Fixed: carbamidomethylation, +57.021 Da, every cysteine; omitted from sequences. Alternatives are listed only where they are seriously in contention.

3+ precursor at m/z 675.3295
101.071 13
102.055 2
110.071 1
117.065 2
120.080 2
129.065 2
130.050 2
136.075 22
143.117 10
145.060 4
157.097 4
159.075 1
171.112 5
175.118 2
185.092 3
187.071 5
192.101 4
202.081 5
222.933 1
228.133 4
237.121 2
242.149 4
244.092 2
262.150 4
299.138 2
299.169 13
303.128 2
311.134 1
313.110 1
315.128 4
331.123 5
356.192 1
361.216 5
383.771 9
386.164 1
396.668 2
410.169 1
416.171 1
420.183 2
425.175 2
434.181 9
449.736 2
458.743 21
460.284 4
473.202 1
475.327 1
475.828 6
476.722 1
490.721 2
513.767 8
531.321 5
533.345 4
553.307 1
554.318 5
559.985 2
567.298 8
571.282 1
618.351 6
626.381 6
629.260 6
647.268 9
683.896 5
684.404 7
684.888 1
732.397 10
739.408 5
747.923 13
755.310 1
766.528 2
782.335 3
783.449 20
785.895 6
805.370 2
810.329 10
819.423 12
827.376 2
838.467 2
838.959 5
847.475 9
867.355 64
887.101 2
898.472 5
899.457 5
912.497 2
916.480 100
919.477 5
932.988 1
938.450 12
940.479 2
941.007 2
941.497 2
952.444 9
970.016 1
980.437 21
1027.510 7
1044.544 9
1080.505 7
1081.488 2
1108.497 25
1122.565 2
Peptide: DRGGSSSYGLQPSNSAVVSR
Probability: 0.99
Modified residues: none; Elemental formula: C82H134N28O32; Calculated mass: 2022.9719 Da; Cleavages seen: 14 of 19
Assigned peaks:
* 175.118 = y(1)
* 262.150 = y(2)
* 361.216 = y(3)
* 460.284 = y(4)
* 531.321 = y(5)
* 618.351 = y(6)
* 732.397 = y(7)
* 819.423 = y(8)
* 916.480 = y(9)
* 458.743 = y(9)^2
* 1044.544 = y(10)
* 473.202 = b(5)
* 647.268 = b(7)
* 810.329 = b(8)
* 867.355 = b(9)
* 434.181 = b(9)^2
* 980.437 = b(10)
* 490.721 = b(10)^2
* 1108.497 = b(11)
* 898.472 = y(9)-H2O
* 899.457 = y(9)-NH3
* 449.736 = y(9)-H2O^2
* 1027.510 = y(10)-NH3
* 513.767 = y(10)-H2O^2
* 629.260 = b(7)-H2O
* 315.128 = b(7)-H2O^2
* 396.668 = b(8)-H2O^2
* 425.175 = b(9)-H2O^2
* 782.335 = a(8)
* 952.444 = a(10)
* 1080.505 = a(11)
* 117.065 = internal GS-CO
* 143.117 = internal GL-CO
* 145.060 = internal GS
* 157.097 = internal PS-CO
* 159.075 = internal SA
* 171.112 = internal GL
* 185.092 = internal PS
* 202.081 = internal SN
* 242.149 = internal LQ
* 299.169 = internal GLQ
* 386.164 = internal PSNS
* 101.071 = imm. Q
* 136.075 = imm. Y

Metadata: The specimen is from Homo sapiens. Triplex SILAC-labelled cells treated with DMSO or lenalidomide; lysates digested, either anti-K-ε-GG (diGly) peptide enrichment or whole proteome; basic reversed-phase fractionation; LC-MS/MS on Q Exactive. Experimental condition: extract: whole proteome; method: triplex SILAC (light/medium/heavy), basic reversed-phase fractionation, Q Exactive; silac mix: light lenalidomide 1 uM, medium lenalidomide 10 uM, heavy DMSO; fraction: 19. The peptides result from digestion with trypsin. The peptide ions were fragmented by HCD.